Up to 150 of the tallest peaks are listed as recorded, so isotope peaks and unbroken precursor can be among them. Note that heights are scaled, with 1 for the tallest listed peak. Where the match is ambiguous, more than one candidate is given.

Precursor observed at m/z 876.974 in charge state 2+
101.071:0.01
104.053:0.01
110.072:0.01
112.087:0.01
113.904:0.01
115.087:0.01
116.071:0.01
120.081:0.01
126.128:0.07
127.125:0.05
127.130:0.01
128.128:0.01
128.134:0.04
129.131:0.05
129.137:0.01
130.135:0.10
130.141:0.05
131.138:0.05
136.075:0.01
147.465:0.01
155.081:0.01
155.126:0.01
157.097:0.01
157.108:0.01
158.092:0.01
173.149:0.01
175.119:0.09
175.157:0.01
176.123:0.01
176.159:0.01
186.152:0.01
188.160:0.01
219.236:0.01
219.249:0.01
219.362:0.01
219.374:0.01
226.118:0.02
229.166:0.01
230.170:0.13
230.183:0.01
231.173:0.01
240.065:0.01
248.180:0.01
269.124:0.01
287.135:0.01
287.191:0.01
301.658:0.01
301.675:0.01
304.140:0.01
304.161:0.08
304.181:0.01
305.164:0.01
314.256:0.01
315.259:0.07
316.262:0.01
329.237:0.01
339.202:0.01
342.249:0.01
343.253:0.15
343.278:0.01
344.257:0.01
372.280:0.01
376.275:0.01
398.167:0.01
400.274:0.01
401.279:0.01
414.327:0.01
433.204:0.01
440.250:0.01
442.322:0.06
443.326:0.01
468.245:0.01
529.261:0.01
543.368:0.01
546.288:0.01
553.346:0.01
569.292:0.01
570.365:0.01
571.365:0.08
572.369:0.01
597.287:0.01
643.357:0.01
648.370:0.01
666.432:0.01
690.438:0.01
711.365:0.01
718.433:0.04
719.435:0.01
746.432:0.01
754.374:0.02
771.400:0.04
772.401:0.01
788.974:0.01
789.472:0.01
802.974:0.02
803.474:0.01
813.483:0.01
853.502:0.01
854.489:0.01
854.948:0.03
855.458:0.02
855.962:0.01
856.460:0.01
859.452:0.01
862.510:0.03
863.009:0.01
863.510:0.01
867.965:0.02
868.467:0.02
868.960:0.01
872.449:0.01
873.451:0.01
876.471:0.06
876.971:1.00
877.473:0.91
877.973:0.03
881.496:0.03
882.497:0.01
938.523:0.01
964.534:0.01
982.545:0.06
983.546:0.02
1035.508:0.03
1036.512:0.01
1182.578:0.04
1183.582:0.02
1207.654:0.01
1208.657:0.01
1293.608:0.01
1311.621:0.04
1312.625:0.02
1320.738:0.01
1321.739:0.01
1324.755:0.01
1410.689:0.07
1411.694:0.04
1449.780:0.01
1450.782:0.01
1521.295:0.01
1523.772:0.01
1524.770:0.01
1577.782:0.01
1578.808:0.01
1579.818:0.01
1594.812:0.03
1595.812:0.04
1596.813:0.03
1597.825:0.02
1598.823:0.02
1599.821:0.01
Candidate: [TMT6plex]-IVEFYTPQLEER - 99%
Modified residues: a TMT 6/10/11-plex tag on the N-terminus
Molecular formula: C78[13C]4H126N17[15N]O24
Calculated mass: 1751.9297 Da
Share of listed intensity explained: 86%
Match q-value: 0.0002
Organism: Oceanidesulfovibrio marinus
Ions assigned: 876.97 -> precursor(2+); 877.47 -> precursor(2+) isotope; 343.25 -> b1; 230.17 -> cleaved tag; 130.14 -> reporter ion; 175.12 -> y1; 304.16 -> y2; 571.37 -> b3; 126.13 -> reporter ion; 1410.69 -> y11; 315.26 -> a1; 442.32 -> b2; 982.55 -> b6; 127.13 -> reporter ion; 131.14 -> reporter ion; 129.13 -> reporter ion; 130.14 -> reporter ion; 1182.58 -> y9; 1411.69 -> y11 isotope; 1311.62 -> y10; 128.13 -> reporter ion; 718.43 -> b4; 771.40 -> y6; 877.97 -> precursor(2+) 2nd isotope; 881.50 -> b5; 1035.51 -> y8; 1312.63 -> y10 isotope; 983.55 -> b6 isotope; 226.12 -> internal-PQ; 867.97 -> precursor-H2O(2+); 868.47 -> precursor-H2O(2+) isotope; 754.37 -> y6-NH3; 1183.58 -> y9 isotope; 1207.65 -> b8; 872.45 -> y7; 344.26 -> b1 isotope; 1450.78 -> b10 isotope; 1449.78 -> b10; 339.20 -> internal-PQL; 158.09 -> y1-NH3; 882.50 -> b5 isotope; 572.37 -> b3 isotope; 136.08 -> immonium Y; 443.33 -> b2 isotope; 690.44 -> a4; 287.14 -> y2-NH3; 772.40 -> y6 isotope; 414.33 -> a2; 964.53 -> b6-H2O; 543.37 -> a3; 719.44 -> b4 isotope; 1036.51 -> y8 isotope; 468.25 -> internal-PQLE; 120.08 -> immonium F; 127.13 -> reporter ion; 853.50 -> a5; 112.09 -> immonium R-NH3; 546.29 -> y4; 316.26 -> a1 isotope; 873.45 -> y7 isotope; 433.20 -> y3; 231.17 -> cleaved tag isotope; 128.13 -> reporter ion; 129.14 -> reporter ion; 1320.74 -> b9; 597.29 -> internal-PQLEE; 157.11 -> y1-H2O; 529.26 -> y4-NH3; 1321.74 -> b9 isotope; 176.12 -> y1 isotope; 305.16 -> y2 isotope; 1293.61 -> y10-H2O; 1208.66 -> b8 isotope; 440.25 -> internal-TPQL; 101.07 -> immonium Q

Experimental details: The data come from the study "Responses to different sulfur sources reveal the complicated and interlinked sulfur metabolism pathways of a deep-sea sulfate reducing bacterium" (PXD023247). Source species: Oceanidesulfovibrio marinus. Sample conditions: run type: fraction series; strain: CS1; material: cells. The proteins underwent trypsin digestion. Instrument used: Q Exactive Plus. Fragmentation used: HCD.